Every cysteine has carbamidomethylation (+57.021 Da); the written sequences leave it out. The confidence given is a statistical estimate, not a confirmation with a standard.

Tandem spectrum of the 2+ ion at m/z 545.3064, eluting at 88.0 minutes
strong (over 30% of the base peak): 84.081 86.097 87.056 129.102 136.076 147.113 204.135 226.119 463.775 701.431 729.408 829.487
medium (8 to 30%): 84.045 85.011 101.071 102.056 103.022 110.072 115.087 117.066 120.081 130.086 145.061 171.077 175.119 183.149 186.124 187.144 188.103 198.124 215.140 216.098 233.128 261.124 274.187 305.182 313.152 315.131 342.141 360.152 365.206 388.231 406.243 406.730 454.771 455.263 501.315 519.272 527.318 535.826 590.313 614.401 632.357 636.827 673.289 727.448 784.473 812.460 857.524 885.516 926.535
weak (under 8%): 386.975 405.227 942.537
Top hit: YPQSLINVR
Chance of being right: 0.99
Modified residues: none
Precursor mass error: +0.4 ppm
Matched intensity: 46%
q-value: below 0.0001
Measured neutral mass: 1088.598 Da
Order not shown by the fragments: none
Matched peaks: immonium Q-NH3 = 84.045; immonium L/I = 86.097; immonium N = 87.056; immonium Q = 101.071; immonium Y = 136.076; y1+ = 175.119; a2+ = 233.128; b2+ = 261.124; y2+ = 274.187; internal PQS = 313.152; y3+ = 388.231; y7-H2O++ = 406.243; y7-NH3++ = 406.730; y8-H2O++ = 454.771; y8-NH3++ = 455.263; y8++ = 463.775; y4+ = 501.315; y5+ = 614.401; y6+ = 701.431; y7-NH3+ = 812.460; y7+ = 829.487; y8+ = 926.535

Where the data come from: The sample material stems from Staphylococcus aureus. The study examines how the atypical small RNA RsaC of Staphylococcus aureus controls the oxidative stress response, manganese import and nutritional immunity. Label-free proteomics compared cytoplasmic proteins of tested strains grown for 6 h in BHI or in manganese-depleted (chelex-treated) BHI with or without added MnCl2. Enzyme: trypsin.